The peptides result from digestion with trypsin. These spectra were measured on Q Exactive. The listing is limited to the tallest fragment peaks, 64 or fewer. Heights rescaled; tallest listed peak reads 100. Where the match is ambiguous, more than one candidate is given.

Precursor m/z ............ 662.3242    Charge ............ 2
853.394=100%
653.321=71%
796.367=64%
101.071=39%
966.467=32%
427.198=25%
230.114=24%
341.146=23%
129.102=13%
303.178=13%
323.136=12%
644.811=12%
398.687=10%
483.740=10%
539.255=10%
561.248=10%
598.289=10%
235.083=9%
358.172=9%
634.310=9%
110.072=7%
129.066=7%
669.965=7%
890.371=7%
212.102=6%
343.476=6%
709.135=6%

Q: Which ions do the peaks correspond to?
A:
| m/z | ion |
|---|---|
| 303.178 | y3 +AGR |
| 796.367 | y8 |
| 398.687 | y8^2+ |
| 853.394 | y9 +G |
| 427.198 | y9^2+ |
| 966.467 | y10 +L |
| 483.740 | y10^2+ |
| 598.289 | y12^2+ +TQ |
| 230.114 | b2 +QT |
| 358.172 | b3 +Q |
| 539.255 | y11-17^2+ |
| 212.102 | b2-18 |
| 341.146 | b3-17 |
| 101.071 | a1 |
| 653.321 | prec-18^2+ |
| 129.066 | internal AG |
| 110.072 | imm H |

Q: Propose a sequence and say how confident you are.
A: QTQLGPSGHDAGR
Probability correct: 99%
Alternative assignments: none

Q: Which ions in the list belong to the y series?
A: y3, y8, y9, y10 and y12.